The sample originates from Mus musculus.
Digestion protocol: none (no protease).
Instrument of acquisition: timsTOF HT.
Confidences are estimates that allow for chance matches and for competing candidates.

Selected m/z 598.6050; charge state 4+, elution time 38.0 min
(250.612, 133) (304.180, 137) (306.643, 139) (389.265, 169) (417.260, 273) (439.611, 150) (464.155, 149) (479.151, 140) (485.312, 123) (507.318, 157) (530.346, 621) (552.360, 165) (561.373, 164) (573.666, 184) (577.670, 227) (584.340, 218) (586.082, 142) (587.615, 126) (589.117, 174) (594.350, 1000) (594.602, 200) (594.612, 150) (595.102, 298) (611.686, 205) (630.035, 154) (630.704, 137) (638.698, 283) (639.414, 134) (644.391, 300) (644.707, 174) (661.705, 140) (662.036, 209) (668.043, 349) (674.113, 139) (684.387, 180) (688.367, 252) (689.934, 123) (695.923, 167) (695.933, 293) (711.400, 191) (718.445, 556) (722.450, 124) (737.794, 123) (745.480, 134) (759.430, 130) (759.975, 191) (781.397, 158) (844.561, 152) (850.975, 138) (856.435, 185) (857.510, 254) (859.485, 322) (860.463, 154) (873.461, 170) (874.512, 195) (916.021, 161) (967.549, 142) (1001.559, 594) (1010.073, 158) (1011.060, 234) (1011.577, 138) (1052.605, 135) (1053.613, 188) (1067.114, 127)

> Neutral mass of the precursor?
First m/z − 1.00728, then × 4: 2390.391 Da.

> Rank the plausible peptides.
RFLLNNDKNIRYVALTSLLK [firm, 99%]

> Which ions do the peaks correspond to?
b2: 304.180
a3: 389.265
b3: 417.260
b4: 530.346
parent-NH3++++: 594.350
parent-NH3++++ 13C: 594.602
b5: 644.391
b16+++: 644.707
b11-NH3++: 684.387
y12++: 695.923
b18+++: 711.400
y7: 745.480
y13++: 759.975
y8: 844.561
b14-NH3++: 850.975
b7-NH3: 856.435
b14++: 859.485
b7: 873.461
y15++: 874.512
b15++: 916.021
b8: 1001.559
b17++: 1010.073

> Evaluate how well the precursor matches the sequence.
Error +4.6 ppm vs. calculated m/z 598.6022.

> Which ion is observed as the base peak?
The peak at m/z 594.350 comes from parent-NH3++++, that is, the whole peptide after loss of ammonia.